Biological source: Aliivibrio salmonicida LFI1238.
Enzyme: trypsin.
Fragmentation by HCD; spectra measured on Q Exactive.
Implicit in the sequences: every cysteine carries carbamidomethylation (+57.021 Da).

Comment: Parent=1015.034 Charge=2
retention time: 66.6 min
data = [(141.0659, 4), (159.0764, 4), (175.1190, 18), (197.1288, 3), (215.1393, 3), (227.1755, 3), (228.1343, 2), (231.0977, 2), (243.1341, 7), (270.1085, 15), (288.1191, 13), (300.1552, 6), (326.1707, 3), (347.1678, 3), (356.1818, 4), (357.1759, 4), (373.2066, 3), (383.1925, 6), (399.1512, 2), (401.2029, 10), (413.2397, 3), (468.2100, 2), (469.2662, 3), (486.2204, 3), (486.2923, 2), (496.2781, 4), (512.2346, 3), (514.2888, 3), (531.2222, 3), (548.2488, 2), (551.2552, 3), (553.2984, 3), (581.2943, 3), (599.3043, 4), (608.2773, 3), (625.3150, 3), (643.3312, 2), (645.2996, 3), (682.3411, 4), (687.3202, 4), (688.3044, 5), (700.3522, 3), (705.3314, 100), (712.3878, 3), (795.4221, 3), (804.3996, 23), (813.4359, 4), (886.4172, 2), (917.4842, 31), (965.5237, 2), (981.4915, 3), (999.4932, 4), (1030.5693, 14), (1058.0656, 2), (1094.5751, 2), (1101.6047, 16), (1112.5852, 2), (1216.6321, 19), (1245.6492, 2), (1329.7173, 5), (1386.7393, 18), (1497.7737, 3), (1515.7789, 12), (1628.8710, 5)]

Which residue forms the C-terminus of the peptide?
Residue: arginine (R).

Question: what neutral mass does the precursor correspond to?
M = (m/z − 1.00728) × 2 = 2028.053 Da.

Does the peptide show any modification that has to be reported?
Nope.

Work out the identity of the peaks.
175.12 [y1 +R], 347.17 [y3 +GD], 551.26 [y5 +GF], 608.28 [y6 +G], 705.33 [y7 +P], 804.40 [y8 +V], 917.48 [y9 +L], 1030.57 [y10 +I], 1101.60 [y11 +A], 1216.63 [y12 +D], 1329.72 [y13 +L], 1386.74 [y14 +G], 1515.78 [y15 +E], 1628.87 [y16 +L], 159.08 [b2 +GT], 288.12 [b3 +E], 401.20 [b4 +I], 514.29 [b5 +L], 643.33 [b6 +E], 700.35 [b7 +G], 813.44 [b8 +L], 999.49 [b10 +DA], 1112.59 [b11 +I], 687.32 [y7-H2O], 688.30 [y7-NH3], 1497.77 [y15-H2O], 141.07 [b2-H2O], 270.11 [b3-H2O], 383.19 [b4-H2O], 496.28 [b5-H2O], 625.32 [b6-H2O], 682.34 [b7-H2O], 795.42 [b8-H2O], 981.49 [b10-H2O], 1094.58 [b11-H2O], 373.21 [a4], 486.29 [a5], 197.13 [internal-VP], 215.14 [internal-EI-CO], 227.18 [internal-IL], 231.10 [internal-TE], 243.13 [internal-EI], 300.16 [internal-LEG], 357.18 [internal-GLDA], 413.24 [internal-ILEG], 531.22 [internal-PGGFGD]

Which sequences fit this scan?
1) GTEILEGLDAILVPGGFGDR [firm]